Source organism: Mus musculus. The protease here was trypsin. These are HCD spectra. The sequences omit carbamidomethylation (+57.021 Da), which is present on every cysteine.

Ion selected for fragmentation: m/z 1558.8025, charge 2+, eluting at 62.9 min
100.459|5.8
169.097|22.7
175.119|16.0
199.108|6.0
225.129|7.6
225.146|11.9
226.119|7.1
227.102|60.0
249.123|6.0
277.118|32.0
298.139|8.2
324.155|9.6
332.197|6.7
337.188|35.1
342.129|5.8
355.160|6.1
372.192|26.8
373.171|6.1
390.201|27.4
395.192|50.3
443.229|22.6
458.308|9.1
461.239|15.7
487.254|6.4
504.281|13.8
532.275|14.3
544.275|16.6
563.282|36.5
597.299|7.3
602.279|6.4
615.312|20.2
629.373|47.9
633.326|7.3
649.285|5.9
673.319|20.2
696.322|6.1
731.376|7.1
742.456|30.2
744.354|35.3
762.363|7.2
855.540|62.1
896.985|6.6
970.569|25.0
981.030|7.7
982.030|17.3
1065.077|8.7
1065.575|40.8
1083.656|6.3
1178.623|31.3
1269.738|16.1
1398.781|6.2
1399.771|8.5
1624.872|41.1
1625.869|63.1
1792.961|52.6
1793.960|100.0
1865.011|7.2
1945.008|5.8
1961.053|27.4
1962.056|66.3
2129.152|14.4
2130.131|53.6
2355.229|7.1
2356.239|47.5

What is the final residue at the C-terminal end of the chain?
Arginine [R].

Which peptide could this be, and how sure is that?
* EFLAATEPEPAPAPAPEEWLDILGNGLLR [very high]

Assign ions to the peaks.
175.119: y1, 458.308: y4, 629.373: y6, 742.456: y7, 855.540: y8, 970.569: y9, 1083.656: y10, 1269.738: y11, 1398.781: y12, 1624.872: y14, 1792.961: y16, 896.985: y16^2, 1961.053: y18, 981.030: y18^2, 2129.152: y20, 1065.077: y20^2, 2355.229: y22, 277.118: b2, 390.201: b3, 461.239: b4, 532.275: b5, 633.326: b6, 762.363: b7, 372.192: b3-18, 443.229: b4-18, 615.312: b6-18, 744.354: b7-18, 249.123: a2, 504.281: a5, 169.097: int. PA, 199.108: int. EP-28, 227.102: int. EP, 298.139: int. EPA, 324.155: int. PEP, 332.197: int. FLA, 337.188: int. PAPA, 373.171: int. AATE, 395.192: int. PEPA, 563.282: int. PEPAPA, 1625.869: y14 M+1, 1793.960: y16 M+1

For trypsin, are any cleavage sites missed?
No missed sites.

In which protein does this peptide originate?
Peptidyl-prolyl cis-trans isomerase FKBP8 (Fkbp8, O35465), residues 65 to 93.

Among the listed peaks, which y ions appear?
y1, y4, y6, y7, y8, y9, y10, y11, y12, y14, y16, y18, y20 and y22.